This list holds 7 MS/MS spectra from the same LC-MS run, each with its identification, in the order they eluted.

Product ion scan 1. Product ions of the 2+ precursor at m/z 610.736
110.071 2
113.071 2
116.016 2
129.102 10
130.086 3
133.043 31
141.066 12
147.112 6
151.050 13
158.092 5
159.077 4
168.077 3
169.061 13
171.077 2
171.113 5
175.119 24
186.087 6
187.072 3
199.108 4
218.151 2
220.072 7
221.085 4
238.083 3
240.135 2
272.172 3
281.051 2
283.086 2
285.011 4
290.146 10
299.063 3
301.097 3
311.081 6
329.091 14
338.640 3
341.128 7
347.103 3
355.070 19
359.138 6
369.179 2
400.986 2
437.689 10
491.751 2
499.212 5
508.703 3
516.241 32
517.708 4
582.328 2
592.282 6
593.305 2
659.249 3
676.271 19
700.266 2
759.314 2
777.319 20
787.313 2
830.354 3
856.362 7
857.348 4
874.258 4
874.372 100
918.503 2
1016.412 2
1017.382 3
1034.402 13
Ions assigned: y1 at 175.119 | y2 at 290.146 | y4 at 516.241 | y5 at 676.271 | y5^2+ at 338.640 | y6 at 777.319 | y7 at 874.372 | y7^2+ at 437.689 | y8 at 1034.402 | y8^2+ at 517.708 | b2 at 187.072 | b3 at 347.103 | y1-NH3 at 158.092 | y4-NH3 at 499.212 | y5-NH3 at 659.249 | y6-H2O at 759.314 | y7-H2O at 856.362 | y7-NH3 at 857.348 | y8-NH3 at 1017.382 | y8-H2O^2+ at 508.703 | b2-H2O at 169.061 | b3-H2O at 329.091 | a2 at 159.077 | internal-PT-CO at 171.113 | internal-PT at 199.108 | internal-C[Carbamidomethyl]PT-H2O at 341.128 | internal-C[Carbamidomethyl]PT at 359.138 | imm(C(cam)) at 133.043
Candidate: [Acetyl]-GSC[Carbamidomethyl]PTC[Carbamidomethyl]PEDR
P(correct): 99%

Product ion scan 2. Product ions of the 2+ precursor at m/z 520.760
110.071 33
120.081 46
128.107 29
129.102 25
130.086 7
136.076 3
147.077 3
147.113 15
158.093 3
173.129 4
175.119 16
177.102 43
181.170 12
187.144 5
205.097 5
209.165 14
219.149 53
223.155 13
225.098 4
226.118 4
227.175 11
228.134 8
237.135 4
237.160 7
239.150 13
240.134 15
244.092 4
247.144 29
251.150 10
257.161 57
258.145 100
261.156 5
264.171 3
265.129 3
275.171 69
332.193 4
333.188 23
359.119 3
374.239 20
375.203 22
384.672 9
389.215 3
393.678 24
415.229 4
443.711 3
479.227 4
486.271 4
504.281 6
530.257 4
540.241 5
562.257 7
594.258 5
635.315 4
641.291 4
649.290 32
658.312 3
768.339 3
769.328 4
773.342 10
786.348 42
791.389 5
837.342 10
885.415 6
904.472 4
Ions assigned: y1 at 175.119 | y3 at 333.188 | y5 at 562.257 | y6 at 649.290 | y7 at 786.348 | y7^2+ at 393.678 | y8 at 885.415 | b4^2+ at 240.134 | y1-NH3 at 158.093 | y7-H2O at 768.339 | y7-NH3 at 769.328 | y7-H2O^2+ at 384.672 | b2-H2O at 237.160 | a1 at 128.107 | a2 at 227.175 | imm(H) at 110.071
Candidate: [Acetyl]-LVHSNDGTR
P(correct): 99%

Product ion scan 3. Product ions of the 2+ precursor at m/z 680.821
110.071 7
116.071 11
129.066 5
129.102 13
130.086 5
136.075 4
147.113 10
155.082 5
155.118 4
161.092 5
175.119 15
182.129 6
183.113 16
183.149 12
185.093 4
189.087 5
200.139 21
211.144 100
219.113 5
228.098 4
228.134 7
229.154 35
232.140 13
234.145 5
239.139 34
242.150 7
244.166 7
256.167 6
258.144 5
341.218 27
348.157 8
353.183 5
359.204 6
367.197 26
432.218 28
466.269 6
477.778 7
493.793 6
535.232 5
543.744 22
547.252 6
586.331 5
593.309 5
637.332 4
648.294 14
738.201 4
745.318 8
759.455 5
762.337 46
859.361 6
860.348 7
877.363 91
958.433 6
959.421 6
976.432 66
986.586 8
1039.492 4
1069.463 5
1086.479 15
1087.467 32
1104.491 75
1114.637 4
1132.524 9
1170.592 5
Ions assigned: y1 at 175.119 | y2 at 232.140 | y4 at 432.218 | y5 at 547.252 | y6 at 648.294 | y7 at 762.337 | y8 at 877.363 | y9 at 976.432 | y10 at 1104.491 | y8-H2O at 859.361 | y10-H2O at 1086.479 | y10-NH3 at 1087.467 | y10-H2O^2+ at 543.744 | b2-H2O at 239.139 | b3-H2O at 367.197 | b4-H2O at 466.269 | a1 at 116.071 | a2 at 229.154 | internal-QV-CO at 200.139 | internal-QV at 228.134 | internal-IQ at 242.150 | internal-IQV at 341.218
Candidate: [Acetyl]-TIQVDNTDAEGR
P(correct): 99%

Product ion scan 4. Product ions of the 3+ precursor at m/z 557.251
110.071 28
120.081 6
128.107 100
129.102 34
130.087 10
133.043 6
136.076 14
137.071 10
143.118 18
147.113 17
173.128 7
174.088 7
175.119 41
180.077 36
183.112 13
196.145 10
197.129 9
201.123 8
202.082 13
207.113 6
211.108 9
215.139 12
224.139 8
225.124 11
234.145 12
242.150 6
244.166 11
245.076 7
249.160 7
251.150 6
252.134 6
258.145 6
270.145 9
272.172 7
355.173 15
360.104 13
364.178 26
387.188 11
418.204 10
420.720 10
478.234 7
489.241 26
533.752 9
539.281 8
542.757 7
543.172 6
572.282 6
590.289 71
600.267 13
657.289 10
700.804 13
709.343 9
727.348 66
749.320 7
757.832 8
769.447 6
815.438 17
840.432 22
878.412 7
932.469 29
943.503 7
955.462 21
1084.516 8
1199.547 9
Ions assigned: y1 at 175.119 | y3 at 418.204 | y4 at 489.241 | y5 at 590.289 | y6 at 727.348 | y6^2+ at 364.178 | y7 at 840.432 | y7^2+ at 420.720 | y8 at 955.462 | y8^2+ at 478.234 | y9^2+ at 542.757 | y10^2+ at 600.267 | y11^2+ at 657.289 | y12^2+ at 700.804 | y13^2+ at 757.832 | b2 at 270.145 | y5-H2O at 572.282 | y6-H2O at 709.343 | y6-H2O^2+ at 355.173 | y9-H2O^2+ at 533.752 | y13-NH3^2+ at 749.320 | b2-H2O at 252.134 | a1 at 128.107 | a2 at 242.150 | internal-NS-CO at 174.088 | internal-NS at 202.082 | internal-DE at 245.076 | internal-IH at 251.150 | internal-DED at 360.104 | imm(H) at 110.071
Candidate: [Acetyl]-LNSNDEDIHTANER
P(correct): 99%

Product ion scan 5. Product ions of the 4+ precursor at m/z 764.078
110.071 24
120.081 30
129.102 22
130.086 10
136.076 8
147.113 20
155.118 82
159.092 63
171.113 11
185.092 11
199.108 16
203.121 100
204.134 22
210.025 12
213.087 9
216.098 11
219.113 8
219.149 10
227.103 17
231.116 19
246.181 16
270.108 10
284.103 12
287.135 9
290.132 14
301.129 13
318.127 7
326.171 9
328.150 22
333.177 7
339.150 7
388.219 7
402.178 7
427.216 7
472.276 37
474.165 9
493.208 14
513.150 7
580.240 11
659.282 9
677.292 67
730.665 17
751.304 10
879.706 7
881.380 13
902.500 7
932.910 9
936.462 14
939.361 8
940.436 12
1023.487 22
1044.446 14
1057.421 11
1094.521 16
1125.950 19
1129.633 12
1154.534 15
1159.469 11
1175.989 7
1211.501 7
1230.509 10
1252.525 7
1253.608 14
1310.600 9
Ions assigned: y1 at 147.113 | y2 at 204.134 | y3 at 333.177 | y4 at 493.208 | y5 at 580.240 | y6 at 677.292 | y6^2+ at 339.150 | y8 at 881.380 | y9 at 1044.446 | y10 at 1159.469 | y11 at 1230.509 | y18^2+ at 1057.421 | y19^2+ at 1125.950 | b2 at 231.116 | y1-H2O at 129.102 | y1-NH3 at 130.086 | y6-H2O at 659.282 | y22-H2O^2+ at 1252.525 | a2 at 203.121 | internal-AV at 171.113 | internal-PS at 185.092 | internal-NT at 216.098 | internal-NTA at 287.135 | internal-MW-CO at 290.132 | internal-WN at 301.129 | internal-MW at 318.127 | internal-WNT at 402.178 | internal-PSC[Carbamidomethyl]E at 474.165 | imm(H) at 110.071 | imm(F) at 120.081 | imm(Y) at 136.076 | imm(W) at 159.092
Candidate: VMWNTAVHSEFMHDHADYGFPSC[Carbamidomethyl]EGK picked at isotope +1
P(correct): 90%

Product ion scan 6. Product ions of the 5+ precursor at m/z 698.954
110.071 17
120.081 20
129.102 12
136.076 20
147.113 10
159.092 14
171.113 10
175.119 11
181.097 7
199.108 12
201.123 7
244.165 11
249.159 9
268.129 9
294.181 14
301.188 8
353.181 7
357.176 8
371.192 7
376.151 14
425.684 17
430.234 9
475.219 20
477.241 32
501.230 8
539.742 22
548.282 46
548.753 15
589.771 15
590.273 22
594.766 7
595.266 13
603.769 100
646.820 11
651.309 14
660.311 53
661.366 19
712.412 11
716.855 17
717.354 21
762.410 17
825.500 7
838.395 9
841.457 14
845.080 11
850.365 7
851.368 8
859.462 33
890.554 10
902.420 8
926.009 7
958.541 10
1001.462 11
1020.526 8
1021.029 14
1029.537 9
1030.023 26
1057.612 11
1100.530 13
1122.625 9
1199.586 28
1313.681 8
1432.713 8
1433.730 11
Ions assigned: y1 at 175.119 | y4 at 477.241 | y5 at 548.282 | y6 at 661.366 | y7 at 762.410 | y8 at 859.462 | y8^2+ at 430.234 | y9 at 958.541 | y10 at 1057.612 | y19^2+ at 1029.537 | b6^2+ at 376.151 | b7 at 850.365 | b7^2+ at 425.684 | b8^2+ at 475.219 | b9^2+ at 539.742 | b10^2+ at 603.769 | b11^2+ at 660.311 | b12 at 1432.713 | b12^2+ at 716.855 | y8-H2O at 841.457 | y19-H2O^2+ at 1020.526 | b10-H2O^2+ at 594.766 | b10-NH3^2+ at 595.266 | b11-H2O^2+ at 651.309 | internal-PT-CO at 171.113 | internal-PT-H2O at 181.097 | internal-PT at 199.108 | internal-EQL-H2O at 353.181 | internal-VEQ at 357.176 | internal-EQL at 371.192 | imm(H) at 110.071 | imm(Y) at 136.076 | imm(W) at 159.092 | b12^2+ iso1 at 717.354 | b7 iso1 at 851.368 | y19-H2O^2+ iso1 at 1021.029
Candidate: HTTC[Carbamidomethyl]NHVVEQLLPTSAWGTHYVVPTLASQSR picked at isotope +1
P(correct): 90%

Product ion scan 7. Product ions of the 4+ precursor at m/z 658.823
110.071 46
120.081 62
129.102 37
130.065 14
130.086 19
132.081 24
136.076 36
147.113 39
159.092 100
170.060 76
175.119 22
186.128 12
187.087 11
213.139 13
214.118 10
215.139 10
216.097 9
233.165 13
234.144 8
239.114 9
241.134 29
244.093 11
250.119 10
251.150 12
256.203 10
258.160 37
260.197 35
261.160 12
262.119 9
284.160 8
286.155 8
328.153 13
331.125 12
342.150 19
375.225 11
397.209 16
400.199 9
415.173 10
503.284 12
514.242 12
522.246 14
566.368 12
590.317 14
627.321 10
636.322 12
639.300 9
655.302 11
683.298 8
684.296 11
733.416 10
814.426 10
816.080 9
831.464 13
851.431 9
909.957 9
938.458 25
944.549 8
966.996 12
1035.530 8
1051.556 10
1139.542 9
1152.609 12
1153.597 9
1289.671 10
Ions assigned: y1 at 147.113 | y2 at 260.197 | y3 at 375.225 | y4 at 503.284 | y5 at 590.317 | y7 at 851.431 | y8 at 938.458 | y9 at 1051.556 | y10 at 1152.609 | y11 at 1289.671 | y16^2+ at 909.957 | b2 at 286.155 | b3 at 400.199 | y1-H2O at 129.102 | y1-NH3 at 130.086 | y11-H2O^2+ at 636.322 | b5-NH3 at 683.298 | b5-NH3^2+ at 342.150 | b10-NH3 at 1139.542 | a2 at 258.160 | internal-VN at 214.118 | internal-LT at 215.139 | internal-TN at 216.097 | internal-HT at 239.114 | internal-QD at 244.093 | internal-HL at 251.150 | internal-NF at 262.119 | internal-SQD at 331.125 | internal-NYH at 415.173 | internal-VNYH at 514.242 | imm(H) at 110.071 | imm(F) at 120.081 | imm(Y) at 136.076 | imm(W) at 159.092 | b5-NH3 iso1 at 684.296
Candidate: WVNYHLTNAGWHTISNFSQDIK picked at isotope +1
P(correct): 85%

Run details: Organism: Homo sapiens. Conditions of this sample: clinical group: histologically normal; time: adult; material: rectum; extract: SDS-PAGE gel protein fractionation; method: gel fractionation, LTQ Orbitrap Elite; fraction: 16. The digest was prepared with trypsin. Fragmentation used: HCD.